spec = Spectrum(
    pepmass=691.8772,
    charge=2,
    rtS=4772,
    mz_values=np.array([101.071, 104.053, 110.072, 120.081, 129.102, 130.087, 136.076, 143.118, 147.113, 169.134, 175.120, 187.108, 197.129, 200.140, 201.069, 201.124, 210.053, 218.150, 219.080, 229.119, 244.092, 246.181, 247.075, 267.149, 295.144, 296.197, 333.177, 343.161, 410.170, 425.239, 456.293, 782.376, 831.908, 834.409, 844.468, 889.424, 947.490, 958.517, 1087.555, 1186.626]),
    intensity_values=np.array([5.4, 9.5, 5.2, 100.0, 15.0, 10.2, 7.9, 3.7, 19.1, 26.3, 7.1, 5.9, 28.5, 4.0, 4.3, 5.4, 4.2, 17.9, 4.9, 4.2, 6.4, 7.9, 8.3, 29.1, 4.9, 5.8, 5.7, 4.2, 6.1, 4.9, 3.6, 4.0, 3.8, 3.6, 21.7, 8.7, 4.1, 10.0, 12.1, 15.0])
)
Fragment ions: {"175.120": "y1+ +R", "456.293": "y4+ +API", "844.468": "y7+ +PQY", "958.517": "y8+ +N", "1087.555": "y9+ +E", "1186.626": "y10+ +V", "197.129": "b2+ +PV", "296.197": "b3+ +V", "425.239": "b4+ +E", "169.134": "a2+", "343.161": "internal VEN", "101.071": "imm Q", "136.076": "imm Y"}
Proposed sequence: PVVENPQYAPIR (99%)
Modifications: none; Theoretical neutral mass: 1381.7354 Da; Matched intensity: 33%; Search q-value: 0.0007; Taxon: Caenorhabditis elegans; Neutral mass: 1381.740 Da

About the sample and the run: Species listed for the study: Caenorhabditis elegans and Homo sapiens. Protein cleavage by trypsin. Setup: Q Exactive HF, HCD.